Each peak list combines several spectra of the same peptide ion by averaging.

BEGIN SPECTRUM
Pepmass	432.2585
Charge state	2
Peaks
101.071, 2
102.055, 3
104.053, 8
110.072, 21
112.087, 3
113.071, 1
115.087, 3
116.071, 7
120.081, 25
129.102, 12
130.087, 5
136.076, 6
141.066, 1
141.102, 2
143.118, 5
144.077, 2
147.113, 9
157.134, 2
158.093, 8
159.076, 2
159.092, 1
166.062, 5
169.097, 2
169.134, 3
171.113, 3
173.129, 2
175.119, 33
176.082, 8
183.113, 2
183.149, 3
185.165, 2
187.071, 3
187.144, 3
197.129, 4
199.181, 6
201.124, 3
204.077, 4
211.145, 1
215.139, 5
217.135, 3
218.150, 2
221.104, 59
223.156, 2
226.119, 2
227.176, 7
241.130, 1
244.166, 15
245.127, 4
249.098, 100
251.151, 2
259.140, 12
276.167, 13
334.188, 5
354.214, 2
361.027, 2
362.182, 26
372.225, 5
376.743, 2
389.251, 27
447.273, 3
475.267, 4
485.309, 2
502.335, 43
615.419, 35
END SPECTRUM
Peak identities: y(1)+ +R (175.119), y(2)+ +T (276.167), y(3)+ +L (389.251), y(4)+ +L (502.335), y(5)+ +L (615.419), y(6)++ +H (376.743), b(2)+ +E[Glu->pyro-Glu]H (249.098), b(3)+ +L (362.182), b(4)+ +L (475.267), y(1)-NH3+ (158.093), y(2)-NH3+ (259.140), y(3)-NH3+ (372.225), y(4)-NH3+ (485.309), a(2)+ (221.104), a(3)+ (334.188), a(4)+ (447.273), int LT-CO (187.144), int LT-H2O (197.129), int LL-CO (199.181), int LT (215.139), int HL-CO (223.156), int LL (227.176), int HL (251.151), imm. H (110.072), imm. R-NH3 (112.087)
Assignment: E[Glu->pyro-Glu]HLLLTR, 0.99
Modifications: cyclisation to pyroglutamate on E1 | Molecular formula: C39H66N12O10 | Monoisotopic mass: 862.5025 Da | Protein: Septum site-determining protein MinD (minD, P0AEZ3) | Residues: 176-182

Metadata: Species sampled: Escherichia coli. Peptides were fragmented with HCD.